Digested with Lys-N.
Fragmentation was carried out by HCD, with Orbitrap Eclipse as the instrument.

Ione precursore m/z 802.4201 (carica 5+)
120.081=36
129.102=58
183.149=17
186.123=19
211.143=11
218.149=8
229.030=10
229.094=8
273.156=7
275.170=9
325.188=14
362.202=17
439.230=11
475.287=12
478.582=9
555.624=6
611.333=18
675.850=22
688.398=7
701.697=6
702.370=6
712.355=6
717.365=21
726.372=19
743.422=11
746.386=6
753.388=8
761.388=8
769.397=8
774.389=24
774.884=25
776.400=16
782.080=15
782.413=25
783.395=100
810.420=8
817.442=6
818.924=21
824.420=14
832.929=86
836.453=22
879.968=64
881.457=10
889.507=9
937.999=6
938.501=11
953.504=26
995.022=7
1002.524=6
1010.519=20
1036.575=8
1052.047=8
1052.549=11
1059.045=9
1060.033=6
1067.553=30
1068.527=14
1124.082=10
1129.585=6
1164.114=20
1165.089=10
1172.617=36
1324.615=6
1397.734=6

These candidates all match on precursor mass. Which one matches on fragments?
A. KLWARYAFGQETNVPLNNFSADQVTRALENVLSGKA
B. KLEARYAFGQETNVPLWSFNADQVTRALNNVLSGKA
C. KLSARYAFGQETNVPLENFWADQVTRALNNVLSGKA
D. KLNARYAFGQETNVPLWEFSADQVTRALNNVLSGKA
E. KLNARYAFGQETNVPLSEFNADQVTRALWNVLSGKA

Option A: KLWARYAFGQETNVPLNNFSADQVTRALENVLSGKA.

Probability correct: 99%
Labelled peaks:
b13++ 783.40
b14++ 832.93
y17++ 879.97
y22++ 1172.62
imm(F) 120.08
y20++ 1067.55
y18++ 953.50
y22+++ 13C 782.41
b13-NH3++ 774.88
b13-H2O++ 774.39
b11++ 675.85
y16++ 836.45
b12-H2O++ 717.37
y22-NH3++ 1164.11
y19++ 1010.52
b12++ 726.37
int. GK 186.12
b10++ 611.33
int. PL-CO 183.15
y4 362.20
y22+++ 782.08
b14-NH3++ 824.42
int. PLN 325.19
y5 475.29
int. PLNN 439.23
b18++ 13C 1052.55
y14++ 743.42
b16++ 13C 938.50
int. PL 211.14
y21++ 1124.08
b15++ 881.46
y20-NH3++ 1059.05
y3 275.17
b7 889.51
b8 1036.58
y2 218.15
int. NN 229.09
b18++ 1052.05
y7 688.40
b17++ 995.02
int. SGK 273.16
y8 817.44
b16++ 938.00
b18+++ 701.70
b14+++ 555.62